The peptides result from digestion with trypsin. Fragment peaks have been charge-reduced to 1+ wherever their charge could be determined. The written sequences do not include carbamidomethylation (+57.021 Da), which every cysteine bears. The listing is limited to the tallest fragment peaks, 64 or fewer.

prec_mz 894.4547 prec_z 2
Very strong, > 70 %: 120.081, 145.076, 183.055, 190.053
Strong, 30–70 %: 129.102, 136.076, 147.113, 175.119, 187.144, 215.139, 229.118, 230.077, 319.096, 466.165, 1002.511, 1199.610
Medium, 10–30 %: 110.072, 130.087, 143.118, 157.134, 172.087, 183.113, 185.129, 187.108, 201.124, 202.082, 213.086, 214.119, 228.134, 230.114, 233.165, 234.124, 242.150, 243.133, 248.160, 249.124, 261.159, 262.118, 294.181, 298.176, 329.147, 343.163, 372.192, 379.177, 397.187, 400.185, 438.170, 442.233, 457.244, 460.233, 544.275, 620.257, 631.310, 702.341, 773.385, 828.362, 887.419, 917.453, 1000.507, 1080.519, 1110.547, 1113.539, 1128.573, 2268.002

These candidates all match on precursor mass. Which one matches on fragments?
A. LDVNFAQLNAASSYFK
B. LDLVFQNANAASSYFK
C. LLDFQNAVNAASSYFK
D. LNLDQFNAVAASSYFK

Best fit: A
The b and y ions that match come to 13 for A, 9 for B, 8 for C and 8 for D.

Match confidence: very strong
Ion assignments:
  120.081 F immonium
  229.118 b2
  147.113 y1
  129.102 y1-H2O
  136.076 Y immonium
  1199.610 y11
  887.419 y8
  631.310 y5
  544.275 y4
  1000.507 y9
  130.087 y1-NH3
  201.124 a2
  329.147 int DVN
  294.181 y2
  773.385 y7
  1128.573 y10
  442.233 b4
  457.244 y3
  702.341 y6
  230.114 int AAS
  1110.547 y10-H2O